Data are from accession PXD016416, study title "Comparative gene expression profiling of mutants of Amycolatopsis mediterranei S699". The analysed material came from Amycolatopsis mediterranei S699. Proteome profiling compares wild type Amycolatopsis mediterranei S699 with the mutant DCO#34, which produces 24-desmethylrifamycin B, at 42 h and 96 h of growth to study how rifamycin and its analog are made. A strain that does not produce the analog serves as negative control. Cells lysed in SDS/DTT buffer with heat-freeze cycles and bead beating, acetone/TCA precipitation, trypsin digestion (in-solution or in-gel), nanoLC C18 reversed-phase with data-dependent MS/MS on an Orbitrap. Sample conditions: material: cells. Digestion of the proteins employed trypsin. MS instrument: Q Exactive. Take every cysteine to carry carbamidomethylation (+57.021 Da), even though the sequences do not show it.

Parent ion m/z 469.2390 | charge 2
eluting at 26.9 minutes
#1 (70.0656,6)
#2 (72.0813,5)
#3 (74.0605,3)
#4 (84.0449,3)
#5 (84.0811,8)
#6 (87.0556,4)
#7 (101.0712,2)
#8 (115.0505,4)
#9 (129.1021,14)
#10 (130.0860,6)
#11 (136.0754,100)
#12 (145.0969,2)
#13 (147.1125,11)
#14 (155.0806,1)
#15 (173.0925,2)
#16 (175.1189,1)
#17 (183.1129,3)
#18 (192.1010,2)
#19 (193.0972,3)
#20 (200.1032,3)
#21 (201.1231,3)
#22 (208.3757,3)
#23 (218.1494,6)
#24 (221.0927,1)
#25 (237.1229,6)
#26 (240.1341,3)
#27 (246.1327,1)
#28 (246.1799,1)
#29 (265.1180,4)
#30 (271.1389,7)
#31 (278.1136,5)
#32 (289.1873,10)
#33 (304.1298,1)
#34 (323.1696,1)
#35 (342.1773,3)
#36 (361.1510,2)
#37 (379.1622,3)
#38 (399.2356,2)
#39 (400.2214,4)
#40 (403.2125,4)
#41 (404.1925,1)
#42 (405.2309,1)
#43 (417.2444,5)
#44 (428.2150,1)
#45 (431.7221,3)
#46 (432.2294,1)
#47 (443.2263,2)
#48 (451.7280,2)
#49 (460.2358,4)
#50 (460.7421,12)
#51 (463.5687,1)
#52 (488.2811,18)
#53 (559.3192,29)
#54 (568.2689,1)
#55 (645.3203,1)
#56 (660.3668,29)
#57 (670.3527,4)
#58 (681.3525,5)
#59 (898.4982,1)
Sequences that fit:
#1 GGYTAAQAAK, high, 99%
Monoisotopic mass: 936.4665 Da
Mass error: -3.2 ppm
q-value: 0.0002
Measured neutral mass: 936.463 Da
Annotation: 136.08 [imm Y] | 559.32 [y6] | 660.37 [y7] | 488.28 [y5] | 129.10 [y1-H2O] | 147.11 [y1] | 289.19 [y3] | 84.08 [imm K-NH3] | 271.14 [int(AAQ)] | 218.15 [y2] | 237.12 [int(YT-CO)] | 130.09 [y1-NH3] | 278.11 [b3] | 417.24 [y4] | 265.12 [int(YT)] | 403.21 [y8-H2O^2] | 400.22 [y4-NH3] | 115.05 [b2] | 460.24 [prec-H2O^2] | 87.06 [a2] | 342.18 [int(AAQA)] | 431.72 [y9-H2O^2] | 84.04 [imm Q-NH3] | 200.10 [int(AQ)] | 379.16 [b4] | 201.12 [y2-NH3] | 193.10 [int(GY-CO)] | 74.06 [imm T] | 361.15 [b4-H2O] | 173.09 [int(TA)] | 145.10 [int(TA-CO)] | 399.24 [y4-H2O] | 101.07 [imm Q] | 221.09 [int(GY)] | 155.08 [int(TA-H2O)]